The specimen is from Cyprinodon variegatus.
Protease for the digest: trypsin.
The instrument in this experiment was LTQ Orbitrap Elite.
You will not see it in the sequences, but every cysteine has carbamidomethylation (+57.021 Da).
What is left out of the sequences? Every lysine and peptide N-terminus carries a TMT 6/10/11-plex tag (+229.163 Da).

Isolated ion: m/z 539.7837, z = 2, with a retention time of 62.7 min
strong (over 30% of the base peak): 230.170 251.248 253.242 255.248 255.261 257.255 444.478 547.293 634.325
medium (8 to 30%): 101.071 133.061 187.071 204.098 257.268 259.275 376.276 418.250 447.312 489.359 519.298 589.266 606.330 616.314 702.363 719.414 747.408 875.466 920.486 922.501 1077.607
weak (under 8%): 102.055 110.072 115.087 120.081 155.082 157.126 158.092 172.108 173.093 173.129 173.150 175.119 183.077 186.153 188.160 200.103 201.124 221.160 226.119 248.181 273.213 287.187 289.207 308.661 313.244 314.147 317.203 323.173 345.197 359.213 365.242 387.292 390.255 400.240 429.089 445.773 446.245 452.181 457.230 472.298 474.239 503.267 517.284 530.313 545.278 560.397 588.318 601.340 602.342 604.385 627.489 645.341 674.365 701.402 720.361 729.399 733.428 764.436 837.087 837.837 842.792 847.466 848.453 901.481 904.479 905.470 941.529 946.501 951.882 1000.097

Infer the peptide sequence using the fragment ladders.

Precursor record: m/z 539.7837 | charge 2+ | neutral mass 1077.553 Da.

Beginning at a proton (1.007), read the b ions from the N-terminus:
b1 317.203: +316.196 = S with the terminal +229.16
b2 418.250: +101.047 = T
b3 547.293: +129.043 = E
b4 634.325: +87.032 = S
b5 747.408: +113.083 = L/I
b6 875.466: +128.058 = Q
b7 946.501: +71.035 = A
Delta (MH+ - H2O - last b): 114.05 = N

We match the spectrum to STESLQAN, calculated mass 1077.551 Da. Telling L from I takes more than these masses.

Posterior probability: 0.99
Ions assigned: y1 (133.061) | y2 (204.098) | b1 (317.203) | b2 (418.250) | b3 (547.293) | b4 (634.325) | b5 (747.408) | b6 (875.466) | b7 (946.501) | y2-NH3 (187.071) | y3-H2O (314.147) | b2-H2O (400.240) | b4-H2O (616.314) | b5-H2O (729.399) | a1 (289.207) | a2 (390.255) | a3 (519.298) | a4 (606.330) | a5 (719.414) | imm. Q (101.071) | imm. E (102.055) | whole tag (230.170)